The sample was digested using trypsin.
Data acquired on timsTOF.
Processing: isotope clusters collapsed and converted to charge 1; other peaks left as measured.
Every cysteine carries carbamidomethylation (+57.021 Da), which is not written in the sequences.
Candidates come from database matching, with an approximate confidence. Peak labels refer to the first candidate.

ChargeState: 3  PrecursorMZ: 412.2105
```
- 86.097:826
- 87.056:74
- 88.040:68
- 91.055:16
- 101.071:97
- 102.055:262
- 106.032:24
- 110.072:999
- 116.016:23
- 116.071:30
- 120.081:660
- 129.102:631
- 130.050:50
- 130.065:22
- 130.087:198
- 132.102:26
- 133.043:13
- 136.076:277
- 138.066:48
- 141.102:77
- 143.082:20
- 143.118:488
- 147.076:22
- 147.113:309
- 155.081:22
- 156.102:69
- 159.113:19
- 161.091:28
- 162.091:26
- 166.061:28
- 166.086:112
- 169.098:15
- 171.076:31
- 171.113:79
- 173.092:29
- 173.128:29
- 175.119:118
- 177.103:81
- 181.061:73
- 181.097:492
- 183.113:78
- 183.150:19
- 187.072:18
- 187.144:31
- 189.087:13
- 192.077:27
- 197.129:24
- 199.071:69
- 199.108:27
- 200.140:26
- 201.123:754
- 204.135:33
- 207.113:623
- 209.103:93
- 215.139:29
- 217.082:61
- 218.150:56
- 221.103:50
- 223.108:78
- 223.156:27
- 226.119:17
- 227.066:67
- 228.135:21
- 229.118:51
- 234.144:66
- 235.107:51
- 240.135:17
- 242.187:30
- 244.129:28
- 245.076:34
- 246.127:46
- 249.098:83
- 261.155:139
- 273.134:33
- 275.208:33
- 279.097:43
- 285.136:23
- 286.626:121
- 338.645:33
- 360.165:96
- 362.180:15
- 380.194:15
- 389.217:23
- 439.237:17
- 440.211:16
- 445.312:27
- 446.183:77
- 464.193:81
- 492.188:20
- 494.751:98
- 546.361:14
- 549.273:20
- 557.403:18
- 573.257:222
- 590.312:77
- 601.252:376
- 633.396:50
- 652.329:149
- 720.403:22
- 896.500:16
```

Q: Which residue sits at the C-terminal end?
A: Lysine [K].

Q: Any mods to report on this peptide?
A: No.

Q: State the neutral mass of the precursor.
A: Using (m/z − 1.00728) × 3, the mass is 1233.610 Da.

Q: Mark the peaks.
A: 86.097 immonium L/I, 88.040 a1, 102.055 immonium E, 129.102 y1-18, 130.087 y1-17, 147.113 y1, 201.123 a2, 223.156 y4^2, 229.118 b2, 275.208 y2, 439.237 y8^2, 445.312 y4, 494.751 y9-18^2, 546.361 y5, 633.396 y6

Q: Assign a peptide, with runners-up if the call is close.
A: {"DIEDESTGLKK": "99%"}

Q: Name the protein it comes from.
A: Leukocyte elastase inhibitor A (Serpinb1a, Q9D154), residues 235 to 245 (not unique: other genes encoding it, 1).

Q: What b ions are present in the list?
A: b2.

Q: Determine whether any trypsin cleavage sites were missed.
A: It contains 1, located after K10.

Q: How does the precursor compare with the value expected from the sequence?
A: Since the calculated m/z is 412.2102, the error works out to +0.7 ppm.